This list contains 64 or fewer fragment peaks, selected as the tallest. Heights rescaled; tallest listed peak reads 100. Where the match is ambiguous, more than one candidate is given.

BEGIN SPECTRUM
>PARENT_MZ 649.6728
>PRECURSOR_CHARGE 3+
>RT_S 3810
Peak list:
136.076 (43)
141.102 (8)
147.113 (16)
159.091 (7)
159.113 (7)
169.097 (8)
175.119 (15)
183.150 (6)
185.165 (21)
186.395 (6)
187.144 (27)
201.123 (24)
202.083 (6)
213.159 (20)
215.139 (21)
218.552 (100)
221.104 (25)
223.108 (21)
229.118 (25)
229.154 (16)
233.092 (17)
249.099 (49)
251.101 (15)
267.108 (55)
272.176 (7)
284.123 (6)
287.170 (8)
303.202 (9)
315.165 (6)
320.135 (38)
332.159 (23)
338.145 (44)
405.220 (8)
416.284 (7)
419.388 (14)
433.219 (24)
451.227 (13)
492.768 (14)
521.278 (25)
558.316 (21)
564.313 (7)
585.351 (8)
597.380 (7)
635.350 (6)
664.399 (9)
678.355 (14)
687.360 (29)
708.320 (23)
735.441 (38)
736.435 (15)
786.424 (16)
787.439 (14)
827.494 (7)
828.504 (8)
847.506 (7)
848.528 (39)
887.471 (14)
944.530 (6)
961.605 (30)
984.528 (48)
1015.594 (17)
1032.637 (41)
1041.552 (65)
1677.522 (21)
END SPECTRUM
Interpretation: YSVEISGGLGPTVEHVFR (99%)
Elemental formula: C88H135N23O27 | Mass error: +3.5 ppm | Bond coverage: 9 of 17 | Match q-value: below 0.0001 | Species: Drosophila melanogaster | Order not fixed by the main ion series: Y1-S2, V3-I5, S6-L9, H15-F17
Explained peaks: 1041.552 y9 | 984.528 y8 | 136.076 imm. Y | 687.360 y5 | 521.278 y9²⁺ | 332.159 b3-H2O | 223.108 a2 | 558.316 y4 | 233.092 b2-H2O | 786.424 y6 | 251.101 b2 | 175.119 y1 | 492.768 y8²⁺ | 678.355 y13²⁺ | 887.471 y7 | 202.083 internal SGG | 315.165 internal ISGG

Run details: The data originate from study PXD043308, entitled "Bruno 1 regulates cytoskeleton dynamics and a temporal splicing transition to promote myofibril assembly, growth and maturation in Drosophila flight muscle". Material from Drosophila melanogaster was analysed. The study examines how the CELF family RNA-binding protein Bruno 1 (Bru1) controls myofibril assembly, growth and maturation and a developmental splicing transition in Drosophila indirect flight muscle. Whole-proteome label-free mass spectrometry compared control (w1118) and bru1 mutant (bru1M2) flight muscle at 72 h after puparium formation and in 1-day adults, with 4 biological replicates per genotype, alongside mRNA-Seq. Proteolysis: trypsin. Precursors were fragmented using HCD; instrument: Q Exactive HF.